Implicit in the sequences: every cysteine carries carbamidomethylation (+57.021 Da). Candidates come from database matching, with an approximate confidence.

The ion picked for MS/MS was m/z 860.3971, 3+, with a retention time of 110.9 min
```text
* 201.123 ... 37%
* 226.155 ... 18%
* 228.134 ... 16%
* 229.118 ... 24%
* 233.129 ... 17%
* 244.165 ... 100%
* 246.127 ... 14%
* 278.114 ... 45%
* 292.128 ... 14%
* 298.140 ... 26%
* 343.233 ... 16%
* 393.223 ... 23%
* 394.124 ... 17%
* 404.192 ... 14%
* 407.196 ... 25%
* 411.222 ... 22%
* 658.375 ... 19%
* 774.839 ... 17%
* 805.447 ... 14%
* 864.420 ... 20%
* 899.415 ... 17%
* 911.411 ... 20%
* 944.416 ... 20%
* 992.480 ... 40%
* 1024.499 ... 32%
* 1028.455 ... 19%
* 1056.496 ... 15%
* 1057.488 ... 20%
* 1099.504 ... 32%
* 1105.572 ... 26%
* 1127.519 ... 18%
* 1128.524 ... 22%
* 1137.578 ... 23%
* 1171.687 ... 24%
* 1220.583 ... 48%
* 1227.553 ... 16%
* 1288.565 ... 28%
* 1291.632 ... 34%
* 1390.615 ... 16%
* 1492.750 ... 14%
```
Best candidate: YNLGSPVACNLYQAEYDDYVPK - highly likely
Modifications: only the fixed ones | Monoisotopic mass: 2578.1686 Da | Error: +0.3 ppm | Matched intensity: 29% | Bonds covered: 7 of 21 | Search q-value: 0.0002 | Source protein: Phosphatidylethanolamine-binding protein 1 (NEMVEDRAFT_v1g127212, A7SQ87) | Residues: 111-132 | Organism: Nematostella vectensis | Observed mass: 2578.169 Da | Stretches of unproven order: Y1-N2, L3-L11, Q13-A14, Y16-Y19, P21-K22
Matched peaks: [(226.155, "y2-H2O"), (244.165, "y2"), (278.114, "b2"), (343.233, "y3"), (394.124, "internal-YDD"), (899.415, "y7"), (1028.455, "y8"), (1057.488, "y18-H2O²⁺"), (1227.553, "y10"), (1390.615, "y11")]

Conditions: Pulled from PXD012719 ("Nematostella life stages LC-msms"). Taxonomy: Nematostella vectensis. Digest: trypsin. Note that the data were acquired on Q Exactive with HCD fragmentation.